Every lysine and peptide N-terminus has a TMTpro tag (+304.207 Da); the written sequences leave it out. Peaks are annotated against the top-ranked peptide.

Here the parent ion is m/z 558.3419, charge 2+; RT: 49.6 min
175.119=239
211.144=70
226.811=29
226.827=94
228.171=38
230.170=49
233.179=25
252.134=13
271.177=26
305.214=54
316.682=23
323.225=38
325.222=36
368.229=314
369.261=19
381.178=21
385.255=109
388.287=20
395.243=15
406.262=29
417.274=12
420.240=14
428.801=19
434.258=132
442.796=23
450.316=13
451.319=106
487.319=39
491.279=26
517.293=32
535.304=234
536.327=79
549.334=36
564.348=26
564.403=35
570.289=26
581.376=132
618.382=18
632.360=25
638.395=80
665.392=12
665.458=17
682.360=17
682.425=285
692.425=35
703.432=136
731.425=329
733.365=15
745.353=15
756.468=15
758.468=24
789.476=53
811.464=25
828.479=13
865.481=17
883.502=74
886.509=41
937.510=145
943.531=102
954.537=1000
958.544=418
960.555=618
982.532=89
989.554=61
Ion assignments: 175.119: y1, 385.255: y3, 581.376: y5, 682.425: y6, 434.258: b1, 535.304: b2, 632.360: b3, 731.425: b4, 828.479: b5, 271.177: y2-NH3, 368.229: y3-NH3, 564.348: y5-NH3, 665.392: y6-NH3, 517.293: b2-H2O, 406.262: a1, 703.432: a4, 549.334: prec-H2O^2, 305.214: cleaved tag
Likeliest peptide: ETPVPLR
Conf.: 0.99
Lower-ranked matches: none
Formula: C44[13C]7H87N11[15N]2O14; Calculated monoisotopic mass: 1114.6671 Da; Precursor mass error: +1.9 ppm; Cleavages seen: 6 of 6; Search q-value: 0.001; Precursor neutral mass: 1114.669 Da; Residues the ladder does not order: none

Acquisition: The enzyme used for digestion was trypsin. Instrument = Orbitrap Fusion Lumos.